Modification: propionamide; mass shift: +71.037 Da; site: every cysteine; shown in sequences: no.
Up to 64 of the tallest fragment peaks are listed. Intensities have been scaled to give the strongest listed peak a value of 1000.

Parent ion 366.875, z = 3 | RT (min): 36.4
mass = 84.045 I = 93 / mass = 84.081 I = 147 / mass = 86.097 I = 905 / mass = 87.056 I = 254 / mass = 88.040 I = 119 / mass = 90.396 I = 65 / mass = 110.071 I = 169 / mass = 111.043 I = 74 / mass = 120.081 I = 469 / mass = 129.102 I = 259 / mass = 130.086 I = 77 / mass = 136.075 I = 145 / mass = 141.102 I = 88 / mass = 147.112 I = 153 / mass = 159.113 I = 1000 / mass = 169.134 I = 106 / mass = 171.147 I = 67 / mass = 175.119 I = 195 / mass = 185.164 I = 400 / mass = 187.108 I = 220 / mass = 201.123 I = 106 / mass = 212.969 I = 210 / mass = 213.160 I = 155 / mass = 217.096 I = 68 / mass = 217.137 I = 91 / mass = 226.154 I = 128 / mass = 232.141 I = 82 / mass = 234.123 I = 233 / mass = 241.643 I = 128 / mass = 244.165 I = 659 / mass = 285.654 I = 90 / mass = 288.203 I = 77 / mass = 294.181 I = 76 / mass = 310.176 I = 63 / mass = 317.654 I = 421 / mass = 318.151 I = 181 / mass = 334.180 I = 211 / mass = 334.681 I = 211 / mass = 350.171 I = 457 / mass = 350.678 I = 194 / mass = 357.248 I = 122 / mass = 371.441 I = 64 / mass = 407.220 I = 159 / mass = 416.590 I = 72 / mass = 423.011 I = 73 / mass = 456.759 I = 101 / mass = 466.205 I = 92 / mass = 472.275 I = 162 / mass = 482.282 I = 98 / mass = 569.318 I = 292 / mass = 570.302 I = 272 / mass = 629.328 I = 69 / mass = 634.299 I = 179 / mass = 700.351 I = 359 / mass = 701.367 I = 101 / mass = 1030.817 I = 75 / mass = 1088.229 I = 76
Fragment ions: 175.119 is y1+ +R, 232.141 is y2+ +G, 482.282 is y4+ +HL, 241.643 is y4++, 569.318 is y5+ +S, 700.351 is y6+ +M, 350.678 is y6++, 407.220 is y7++ +L, 456.759 is y8++ +V, 187.108 is b2+ +SV, 159.113 is a2+, 86.097 is immonium L/I, 110.071 is immonium H
Candidate: SVVLMSHLGR
Confidence: almost certain
Lower-ranked matches: none
Mods: none
Chemical formula: C47H83N15O13S
Calculated mass: 1097.6015 Da
Backbone bonds with an ion: 7 of 9
Neutral mass: 1097.603 Da
Residues whose order the peaks leave open: S1-V2, H7-L8

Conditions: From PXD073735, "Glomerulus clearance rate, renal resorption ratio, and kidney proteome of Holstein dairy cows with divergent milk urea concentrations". The material is from Bos taurus. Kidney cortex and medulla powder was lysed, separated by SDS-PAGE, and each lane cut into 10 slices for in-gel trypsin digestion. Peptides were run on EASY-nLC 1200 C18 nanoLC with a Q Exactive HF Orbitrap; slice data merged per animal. Sample details: strain: German Holstein; material: kidney cortex and medulla; medium: total mixed ration, 15% crude protein. Digest: trypsin. Instrument for these spectra: Q Exactive HF.